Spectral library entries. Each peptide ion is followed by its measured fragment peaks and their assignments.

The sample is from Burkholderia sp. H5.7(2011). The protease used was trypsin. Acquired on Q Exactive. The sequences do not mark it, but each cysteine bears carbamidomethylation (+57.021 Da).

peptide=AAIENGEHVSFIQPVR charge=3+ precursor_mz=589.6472
846.484 | 1000 "y7+"
945.553 | 524 "y8+"
756.385 | 431 "y13++"
371.240 | 411 "y3+"
129.102 | 378
813.440 | 349
747.379 | 344 "b14++"
175.119 | 325 "y1+"
691.864 | 318 "y12++"
455.760 | 309
143.082 | 300 "b2+"
136.076 | 292
910.512 | 282
812.926 | 256 "y14++"
499.298 | 230 "y4+"
742.426 | 218 "y6-NH3+"
541.812 | 218 "y9++"
157.134 | 217 "internal-AI-CO"
759.450 | 213 "y6+"
1082.614 | 204 "y9+"
634.834 | 194
471.268 | 190
612.384 | 158 "y5+"
887.488 | 140
265.119 | 136
215.139 | 135 "internal-IE-CO"
243.134 | 130 "internal-IE"
634.317 | 117
671.387 | 116
708.372 | 115
564.255 | 113
848.392 | 112
256.166 | 109 "b3+"
666.280 | 109
169.097 | 108
816.455 | 107
549.204 | 107
683.353 | 106 "y12-NH3++"
567.215 | 104
687.412 | 101
185.129 | 98 "internal-AI"
354.214 | 96 "y3-NH3+"
226.155 | 96
141.102 | 95
821.453 | 94
237.135 | 94 "internal-HV"
663.328 | 88
207.877 | 88
186.123 | 88 "y3++"
633.362 | 85
171.113 | 82
798.423 | 81
240.135 | 79
201.087 | 77
482.274 | 75 "y4-NH3+"
849.412 | 75
680.296 | 71
481.289 | 71 "y4-H2O+"
438.175 | 70 "internal-NGEH"
173.129 | 68
848.942 | 66
399.719 | 63
127.087 | 62
1268.660 | 62
Reliability: 99%

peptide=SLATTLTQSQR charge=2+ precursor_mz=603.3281
173.128 | 1000 "a2+"
201.123 | 629 "b2+"
619.316 | 529 "y5+"
1005.534 | 444 "y9+"
934.494 | 426 "y8+"
833.449 | 412 "y7+"
732.397 | 371 "y6+"
86.097 | 342 "imm L/I"
511.767 | 244
175.119 | 201 "y1+"
272.161 | 173 "b3+"
797.411 | 168
209.298 | 88
390.209 | 87 "y3+"
209.321 | 76
157.133 | 74
226.118 | 70
129.102 | 68
518.262 | 68 "y4+"
303.678 | 63
494.258 | 62 "y9-H2O++"
173.092 | 58 "internal-AT"
440.264 | 56
987.521 | 54 "y9-H2O+"
698.333 | 53
1022.529 | 52
503.260 | 51 "y9++"
512.279 | 50
988.509 | 49 "y9-NH3+"
824.428 | 46
456.247 | 45 "b5-H2O+"
438.239 | 44
136.076 | 43
256.131 | 43
Reliability: 99%

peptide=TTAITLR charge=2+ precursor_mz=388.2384
86.097 | 1000 "imm L/I"
460.289 | 914
573.373 | 880 "y5+"
130.087 | 432
175.108 | 413 "a2+"
361.220 | 370
203.103 | 327 "b2+"
74.061 | 249 "a1+"
175.121 | 192 "y1+"
157.097 | 182
84.082 | 175
187.144 | 168 "internal-IT-CO"
185.093 | 167 "b2-H2O+"
207.113 | 157
72.082 | 137
120.081 | 134
298.177 | 129
129.103 | 127
60.045 | 123
357.219 | 115
226.155 | 107
185.165 | 98
84.045 | 90
70.066 | 81
344.194 | 76
157.133 | 69
502.339 | 68 "y4+"
112.076 | 67
215.140 | 66 "internal-IT"
87.056 | 66
674.427 | 65 "y6+"
187.109 | 57
208.385 | 56
257.162 | 54
197.128 | 52 "internal-IT-H2O"
102.055 | 50
590.332 | 45
213.161 | 45
173.129 | 44
443.263 | 42
159.077 | 41
158.093 | 40 "y1-NH3+"
254.151 | 40
143.118 | 39
110.072 | 39
136.076 | 37
56.050 | 34
147.113 | 33
480.269 | 33
175.072 | 32
303.667 | 31
631.373 | 31
157.062 | 30
477.246 | 30
174.088 | 28
127.087 | 28
88.040 | 27
613.299 | 23
274.189 | 19
113.072 | 18
300.196 | 18
288.204 | 18 "y2+"
442.279 | 17
127.051 | 17
Reliability: 95%